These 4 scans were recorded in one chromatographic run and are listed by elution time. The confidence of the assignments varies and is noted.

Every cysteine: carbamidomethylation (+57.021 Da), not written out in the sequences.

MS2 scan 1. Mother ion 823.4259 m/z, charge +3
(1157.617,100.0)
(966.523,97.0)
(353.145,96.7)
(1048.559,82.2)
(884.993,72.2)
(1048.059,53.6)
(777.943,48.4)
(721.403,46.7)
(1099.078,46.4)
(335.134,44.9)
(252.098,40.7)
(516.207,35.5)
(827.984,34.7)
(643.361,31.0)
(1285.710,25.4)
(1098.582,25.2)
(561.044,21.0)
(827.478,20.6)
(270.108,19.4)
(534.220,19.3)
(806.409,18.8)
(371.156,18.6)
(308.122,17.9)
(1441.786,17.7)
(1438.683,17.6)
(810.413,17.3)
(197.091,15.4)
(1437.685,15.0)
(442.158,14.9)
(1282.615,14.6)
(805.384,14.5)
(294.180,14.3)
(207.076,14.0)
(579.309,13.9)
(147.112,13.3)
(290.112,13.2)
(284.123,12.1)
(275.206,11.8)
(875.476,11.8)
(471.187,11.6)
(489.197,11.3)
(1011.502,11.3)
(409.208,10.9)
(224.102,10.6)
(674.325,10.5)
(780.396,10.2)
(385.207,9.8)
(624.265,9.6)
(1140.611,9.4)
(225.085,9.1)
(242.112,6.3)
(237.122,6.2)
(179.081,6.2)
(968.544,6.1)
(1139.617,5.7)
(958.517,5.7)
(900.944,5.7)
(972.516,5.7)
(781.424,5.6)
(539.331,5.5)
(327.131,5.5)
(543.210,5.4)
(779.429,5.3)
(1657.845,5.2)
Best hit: (ac)-ETTYYDVLGVKPNATQEELKK
P(correct): 99%
Alternatives: none found
Theoretical neutral mass: 2467.2482 Da
Matched intensity: 55%
Residues the ladder does not order: E1-T2, G9-V10, P12-A14, T15-L19
Ions assigned: 147.11 y1, 275.21 y2, 327.13 internal YY, 385.21 internal DVLG, 442.16 internal YYD, 543.21 internal TYYD, 579.31 y10^2+, 643.36 y11^2+, 721.40 y13^2+, 777.94 y14^2+, 827.48 y15^2+, 827.98 y15^2+ iso1, 875.48 y7, 884.99 y16^2+, 966.52 y17^2+, 1048.06 y18^2+, 1048.56 y18^2+ iso1, 1098.58 y19^2+, 1099.08 y19^2+ iso1, 1139.62 y10-H2O, 1157.62 y10, 1285.71 y11, 1441.79 y13

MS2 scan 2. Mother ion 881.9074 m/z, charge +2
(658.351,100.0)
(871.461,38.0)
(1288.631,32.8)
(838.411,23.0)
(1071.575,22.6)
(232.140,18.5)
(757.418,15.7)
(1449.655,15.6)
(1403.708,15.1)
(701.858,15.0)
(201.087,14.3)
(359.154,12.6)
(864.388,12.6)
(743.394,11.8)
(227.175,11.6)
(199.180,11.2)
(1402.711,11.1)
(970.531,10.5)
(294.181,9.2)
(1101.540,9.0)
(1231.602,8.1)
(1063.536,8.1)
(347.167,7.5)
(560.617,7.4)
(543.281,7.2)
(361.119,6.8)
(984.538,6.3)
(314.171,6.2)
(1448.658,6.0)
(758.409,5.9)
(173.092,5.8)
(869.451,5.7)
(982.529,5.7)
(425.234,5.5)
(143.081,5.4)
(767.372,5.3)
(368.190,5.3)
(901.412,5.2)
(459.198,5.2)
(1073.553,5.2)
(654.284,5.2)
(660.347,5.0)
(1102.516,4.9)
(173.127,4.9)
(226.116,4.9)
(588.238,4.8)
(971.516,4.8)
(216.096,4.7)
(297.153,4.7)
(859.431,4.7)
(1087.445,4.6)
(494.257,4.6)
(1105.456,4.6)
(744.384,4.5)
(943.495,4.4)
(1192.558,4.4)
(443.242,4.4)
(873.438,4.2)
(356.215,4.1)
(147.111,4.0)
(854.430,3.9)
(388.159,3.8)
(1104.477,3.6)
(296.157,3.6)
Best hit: EALCGCTVNVPTLDGR picked at isotope +1
P(correct): 90%
Alternatives: none found
Theoretical neutral mass: 1760.8186 Da
Matched intensity: 51%
Residues the ladder does not order: E1-A2, P11-L13, G15-R16
Ions assigned: 173.09 a2, 201.09 b2, 232.14 y2, 296.16 b3-H2O, 314.17 b3, 347.17 y3, 543.28 y5-H2O, 658.35 y6, 757.42 y7, 854.43 y8-NH3, 871.46 y8, 970.53 y9, 1071.58 y10, 1087.45 b10-NH3, 1104.48 b10, 1231.60 y11, 1288.63 y12, 1448.66 y13, 1449.66 y13 iso1

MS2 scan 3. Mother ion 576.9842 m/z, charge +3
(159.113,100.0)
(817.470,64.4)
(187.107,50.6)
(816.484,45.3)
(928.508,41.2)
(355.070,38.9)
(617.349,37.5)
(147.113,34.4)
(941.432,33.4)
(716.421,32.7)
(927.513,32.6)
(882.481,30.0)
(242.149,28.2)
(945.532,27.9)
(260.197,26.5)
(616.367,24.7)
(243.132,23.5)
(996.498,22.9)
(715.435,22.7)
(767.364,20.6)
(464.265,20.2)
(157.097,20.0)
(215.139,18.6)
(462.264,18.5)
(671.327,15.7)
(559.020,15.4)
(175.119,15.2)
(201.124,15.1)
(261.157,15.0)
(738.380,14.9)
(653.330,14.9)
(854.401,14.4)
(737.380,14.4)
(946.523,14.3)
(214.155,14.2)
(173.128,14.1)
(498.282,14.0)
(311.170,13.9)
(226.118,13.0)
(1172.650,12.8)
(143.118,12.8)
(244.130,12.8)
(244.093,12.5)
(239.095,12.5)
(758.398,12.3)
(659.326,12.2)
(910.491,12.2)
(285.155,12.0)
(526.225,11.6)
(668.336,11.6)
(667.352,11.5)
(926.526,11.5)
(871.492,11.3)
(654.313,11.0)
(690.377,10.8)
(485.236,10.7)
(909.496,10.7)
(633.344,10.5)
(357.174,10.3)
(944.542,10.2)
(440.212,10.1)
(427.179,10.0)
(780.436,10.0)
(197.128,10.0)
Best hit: SVIEQ(deam)GGIQTVDQLIK
P(correct): 40%
Alternatives: SVIEQGGIQTVDQ(deam)LIK - 30%; SVIEQGGIQ(deam)TVDQLIK - 15%
Too few site-determining ions to place the modification firmly.
Ions assigned for the first candidate: 147.11 y1, 159.11 a2, 187.11 b2, 244.09 internal Q(deam)GG, 260.20 y2, 357.17 internal DQL, 464.27 y8-NH3^2+, 616.37 y5, 654.31 b7-H2O, 715.44 y6, 816.48 y7, 926.53 y8-H2O, 927.51 y8-NH3, 944.54 y8, 996.50 b10-H2O

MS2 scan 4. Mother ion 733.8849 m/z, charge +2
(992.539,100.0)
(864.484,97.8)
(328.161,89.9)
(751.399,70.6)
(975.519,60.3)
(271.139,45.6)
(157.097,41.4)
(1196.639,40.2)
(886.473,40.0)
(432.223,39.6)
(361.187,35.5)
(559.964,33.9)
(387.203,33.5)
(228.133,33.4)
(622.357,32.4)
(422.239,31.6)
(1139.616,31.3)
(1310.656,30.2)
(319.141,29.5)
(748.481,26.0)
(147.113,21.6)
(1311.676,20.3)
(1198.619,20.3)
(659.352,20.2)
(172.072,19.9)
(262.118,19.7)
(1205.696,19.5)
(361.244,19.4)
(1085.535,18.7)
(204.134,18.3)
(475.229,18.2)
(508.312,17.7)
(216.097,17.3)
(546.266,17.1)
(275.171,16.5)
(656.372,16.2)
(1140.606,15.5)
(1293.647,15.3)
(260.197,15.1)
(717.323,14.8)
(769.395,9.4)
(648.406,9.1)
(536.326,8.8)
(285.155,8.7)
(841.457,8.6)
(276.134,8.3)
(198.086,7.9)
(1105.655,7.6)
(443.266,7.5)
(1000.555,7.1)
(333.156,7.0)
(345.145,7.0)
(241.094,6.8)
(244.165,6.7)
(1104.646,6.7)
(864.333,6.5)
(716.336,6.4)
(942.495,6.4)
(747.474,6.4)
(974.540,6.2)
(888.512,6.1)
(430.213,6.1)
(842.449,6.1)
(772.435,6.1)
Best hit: (carb)-LNGFQLENFTLK
P(correct): 99%
Alternatives: none found
Theoretical neutral mass: 1465.7565 Da
Matched intensity: 55%
Residues the ladder does not order: none
Ions assigned: 147.11 y1, 157.10 b1, 172.07 internal NG, 260.20 y2, 262.12 internal NF, 271.14 b2, 276.13 internal FQ, 319.14 internal NGF, 328.16 b3, 333.16 internal GFQ, 361.24 y3, 475.23 b4, 508.31 y4, 622.36 y5, 751.40 y6, 864.48 y7, 974.54 y8-H2O, 975.52 y8-NH3, 992.54 y8, 1139.62 y9, 1196.64 y10, 1293.65 y11-NH3

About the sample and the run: The sample is from Homo sapiens. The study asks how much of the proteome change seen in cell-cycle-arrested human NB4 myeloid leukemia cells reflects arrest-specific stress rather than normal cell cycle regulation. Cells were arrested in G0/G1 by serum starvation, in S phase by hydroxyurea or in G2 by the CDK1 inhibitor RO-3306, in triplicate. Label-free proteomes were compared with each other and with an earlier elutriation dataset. The digest was prepared with trypsin. Fragmentation by HCD.